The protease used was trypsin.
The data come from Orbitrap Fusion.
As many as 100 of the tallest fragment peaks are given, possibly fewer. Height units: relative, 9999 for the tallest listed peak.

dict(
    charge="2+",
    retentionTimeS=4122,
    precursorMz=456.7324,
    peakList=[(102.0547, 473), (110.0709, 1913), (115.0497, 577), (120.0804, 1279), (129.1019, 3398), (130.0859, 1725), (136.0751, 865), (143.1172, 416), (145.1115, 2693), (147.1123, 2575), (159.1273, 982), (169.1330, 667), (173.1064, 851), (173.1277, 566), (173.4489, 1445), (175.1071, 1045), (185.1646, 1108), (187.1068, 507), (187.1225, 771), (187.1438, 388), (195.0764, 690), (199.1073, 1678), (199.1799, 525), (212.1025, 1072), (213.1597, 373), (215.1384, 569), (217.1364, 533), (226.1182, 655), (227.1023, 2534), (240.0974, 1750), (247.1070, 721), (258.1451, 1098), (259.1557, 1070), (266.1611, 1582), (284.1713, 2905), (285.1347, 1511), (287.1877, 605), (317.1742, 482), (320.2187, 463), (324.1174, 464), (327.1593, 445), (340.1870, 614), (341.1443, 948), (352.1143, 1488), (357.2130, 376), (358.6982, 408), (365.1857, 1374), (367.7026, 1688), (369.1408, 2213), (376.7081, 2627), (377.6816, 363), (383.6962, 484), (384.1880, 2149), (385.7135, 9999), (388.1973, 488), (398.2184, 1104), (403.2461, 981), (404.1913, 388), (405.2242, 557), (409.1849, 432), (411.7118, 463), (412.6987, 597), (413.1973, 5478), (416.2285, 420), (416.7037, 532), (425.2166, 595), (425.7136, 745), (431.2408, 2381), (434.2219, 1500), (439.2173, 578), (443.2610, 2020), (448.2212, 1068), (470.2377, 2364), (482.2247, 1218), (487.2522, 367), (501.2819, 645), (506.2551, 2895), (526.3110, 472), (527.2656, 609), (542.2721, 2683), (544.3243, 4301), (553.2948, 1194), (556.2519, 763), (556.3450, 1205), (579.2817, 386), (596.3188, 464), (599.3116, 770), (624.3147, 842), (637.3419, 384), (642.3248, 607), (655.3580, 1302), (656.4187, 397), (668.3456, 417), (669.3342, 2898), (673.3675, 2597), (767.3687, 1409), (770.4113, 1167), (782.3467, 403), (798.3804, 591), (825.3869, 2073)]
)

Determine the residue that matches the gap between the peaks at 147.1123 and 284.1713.
Observed 137.0590, residue mass 137.0589, matched to histidine (H).

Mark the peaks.
- y1, 147.1123
- y2, 284.1713
- y3, 431.2408
- y4, 544.3243
- y5, 673.3675
- y6^2, 385.7135
- b2, 240.0974
- b3, 369.1408
- b4, 482.2247
- y1-18, 129.1019
- y1-17, 130.0859
- y2-18, 266.1611
- y4-18, 526.3110
- y5-18, 655.3580
- y6-18^2, 376.7081
- b3-17, 352.1143
- a1, 115.0497
- a2, 212.1025
- a3, 341.1443
- prec-17^2, 448.2212
- PEL internal, 340.1870
- LFH internal, 398.2184
- PELF internal, 487.2522
- PELFH internal, 624.3147
- E immonium, 102.0547
- H immonium, 110.0709
- F immonium, 120.0804

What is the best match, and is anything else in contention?
1. (fo)-NPELFHK - fairly high

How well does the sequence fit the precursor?
Calculated m/z 456.7323 implies an error of +0.1 ppm.

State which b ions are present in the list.
b2, b3 and b4.

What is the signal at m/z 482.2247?
For m/z 482.2247, the assignment is b4: the first 4 residues (NPEL), charge 1+.